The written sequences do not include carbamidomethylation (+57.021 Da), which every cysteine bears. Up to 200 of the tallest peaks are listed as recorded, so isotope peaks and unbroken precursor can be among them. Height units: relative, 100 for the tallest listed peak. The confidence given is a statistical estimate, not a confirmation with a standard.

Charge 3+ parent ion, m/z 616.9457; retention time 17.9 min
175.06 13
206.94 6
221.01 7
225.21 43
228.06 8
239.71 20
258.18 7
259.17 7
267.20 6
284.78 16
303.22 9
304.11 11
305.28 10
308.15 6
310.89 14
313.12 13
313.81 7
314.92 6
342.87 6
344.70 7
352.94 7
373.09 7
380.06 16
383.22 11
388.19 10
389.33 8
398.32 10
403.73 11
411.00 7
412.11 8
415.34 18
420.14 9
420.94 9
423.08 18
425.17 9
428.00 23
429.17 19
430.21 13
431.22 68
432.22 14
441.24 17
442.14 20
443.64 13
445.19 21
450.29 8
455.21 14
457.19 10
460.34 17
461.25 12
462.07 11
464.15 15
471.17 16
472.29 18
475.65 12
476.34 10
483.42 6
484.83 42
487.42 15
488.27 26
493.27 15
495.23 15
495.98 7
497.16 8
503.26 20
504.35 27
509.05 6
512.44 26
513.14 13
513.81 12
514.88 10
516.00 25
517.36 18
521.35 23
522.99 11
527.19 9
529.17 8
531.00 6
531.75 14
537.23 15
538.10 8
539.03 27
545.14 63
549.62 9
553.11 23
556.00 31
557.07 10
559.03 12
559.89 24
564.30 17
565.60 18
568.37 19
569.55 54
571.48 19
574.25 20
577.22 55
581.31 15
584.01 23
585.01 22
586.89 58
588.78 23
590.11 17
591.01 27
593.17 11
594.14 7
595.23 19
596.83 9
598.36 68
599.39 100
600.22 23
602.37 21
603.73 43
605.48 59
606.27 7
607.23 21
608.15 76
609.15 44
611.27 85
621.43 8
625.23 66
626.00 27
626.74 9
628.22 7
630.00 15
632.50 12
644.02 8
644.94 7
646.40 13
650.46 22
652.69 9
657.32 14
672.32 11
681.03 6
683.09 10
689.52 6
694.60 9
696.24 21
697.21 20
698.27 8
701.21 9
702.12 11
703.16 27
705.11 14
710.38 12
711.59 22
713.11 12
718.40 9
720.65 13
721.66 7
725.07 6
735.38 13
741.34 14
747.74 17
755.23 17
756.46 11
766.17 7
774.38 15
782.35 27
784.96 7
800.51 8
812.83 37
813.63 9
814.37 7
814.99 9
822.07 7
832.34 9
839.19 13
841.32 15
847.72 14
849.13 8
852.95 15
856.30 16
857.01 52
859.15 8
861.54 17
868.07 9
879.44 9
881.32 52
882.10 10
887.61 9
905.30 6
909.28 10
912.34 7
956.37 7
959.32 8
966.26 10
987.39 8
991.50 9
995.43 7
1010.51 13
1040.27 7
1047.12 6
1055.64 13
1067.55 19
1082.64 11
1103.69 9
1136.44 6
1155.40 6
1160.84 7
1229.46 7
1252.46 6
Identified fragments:
175.06 y1+
225.21 b2+
303.22 y2+
431.22 y3+
432.22 y3+ iso1
484.83 b10++
513.14 b11++
545.14 b6-H2O+
568.37 y4+ or b12-H2O++
577.22 b12++
603.73 b13-H2O++
611.27 precursor-H2O+++
625.23 y5+
644.02 y12++
696.24 y6+
812.83 y16++
856.30 y17++
881.32 y8+
1229.46 y11+
Best hit: HSGSGHGYGQGQAGHQQR [high]
Theoretical neutral mass: 1847.8160 Da; Precursor error: -0.4 ppm; Matched intensity: 20%; Bonds covered: 11 of 17; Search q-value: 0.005; Protein match: Filaggrin family member 2 (Flg2, A0AAA9WWH7); Species: Mus musculus

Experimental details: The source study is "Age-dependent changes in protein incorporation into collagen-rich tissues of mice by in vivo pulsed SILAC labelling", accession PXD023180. The sample was obtained from Mus musculus. Sample details: treatment: pulsed SILAC heavy lysine diet. The protease used was trypsin. Fragmented by CID. Fragments were measured at unit resolution, so match them within 0.5 m/z.